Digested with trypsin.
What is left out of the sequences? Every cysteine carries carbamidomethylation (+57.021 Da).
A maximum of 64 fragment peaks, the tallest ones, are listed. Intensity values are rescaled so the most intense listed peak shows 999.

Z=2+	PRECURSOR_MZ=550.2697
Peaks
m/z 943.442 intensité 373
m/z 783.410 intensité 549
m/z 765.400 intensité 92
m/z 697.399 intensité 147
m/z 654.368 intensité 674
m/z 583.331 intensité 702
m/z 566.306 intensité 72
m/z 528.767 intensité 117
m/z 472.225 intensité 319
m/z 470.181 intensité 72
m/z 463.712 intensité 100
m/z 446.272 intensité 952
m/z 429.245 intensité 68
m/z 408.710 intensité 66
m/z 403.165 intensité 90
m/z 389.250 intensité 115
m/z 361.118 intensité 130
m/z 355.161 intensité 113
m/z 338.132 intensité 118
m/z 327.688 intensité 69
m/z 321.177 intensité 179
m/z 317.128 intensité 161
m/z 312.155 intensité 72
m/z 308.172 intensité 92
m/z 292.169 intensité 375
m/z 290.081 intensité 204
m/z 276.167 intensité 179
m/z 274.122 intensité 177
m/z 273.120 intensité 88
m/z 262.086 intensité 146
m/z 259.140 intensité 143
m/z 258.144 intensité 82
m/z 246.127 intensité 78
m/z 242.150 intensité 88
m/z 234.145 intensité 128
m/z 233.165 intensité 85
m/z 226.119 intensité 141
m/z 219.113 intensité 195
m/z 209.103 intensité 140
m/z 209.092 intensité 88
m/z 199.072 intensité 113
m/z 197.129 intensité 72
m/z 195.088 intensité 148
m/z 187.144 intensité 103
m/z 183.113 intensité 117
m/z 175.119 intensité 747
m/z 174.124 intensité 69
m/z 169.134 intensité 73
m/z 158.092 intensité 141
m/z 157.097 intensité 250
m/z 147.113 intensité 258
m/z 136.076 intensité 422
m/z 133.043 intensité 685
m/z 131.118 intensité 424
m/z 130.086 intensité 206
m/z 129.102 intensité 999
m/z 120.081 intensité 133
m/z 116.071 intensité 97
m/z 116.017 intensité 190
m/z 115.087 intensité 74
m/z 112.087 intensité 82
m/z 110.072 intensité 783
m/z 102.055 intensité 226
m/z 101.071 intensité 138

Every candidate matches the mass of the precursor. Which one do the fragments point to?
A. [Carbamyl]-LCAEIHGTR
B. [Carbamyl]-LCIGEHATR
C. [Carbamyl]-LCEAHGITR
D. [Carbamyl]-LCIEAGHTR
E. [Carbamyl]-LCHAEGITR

Pick C, [Carbamyl]-LCEAHGITR. How many b and y ions does each candidate match? 9 for A, 7 for B, 13 for C, 7 for D and 9 for E.

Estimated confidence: fairly confident, 90%
Interpreted peaks: 129.102 -> a1, 446.272 -> y4, 110.072 -> imm H, 175.119 -> y1, 583.331 -> y5, 133.043 -> imm C(cam), 654.368 -> y6, 783.410 -> y7, 292.169 -> y5(2+), 943.442 -> y8, 472.225 -> y8(2+), 157.097 -> b1, 102.055 -> imm E, 290.081 -> CE internal, 276.167 -> y2, 317.128 -> b2, 195.088 -> HG internal, 262.086 -> CE-28 internal, 259.140 -> y2-17, 158.092 -> y1-17, 209.103 -> AH internal, 361.118 -> CEA internal, 389.250 -> y3, 463.712 -> y8-17(2+), 308.172 -> HGI internal, 765.400 -> y7-18, 112.087 -> imm R-17, 566.306 -> y5-17, 327.688 -> y6(2+), 429.245 -> y4-17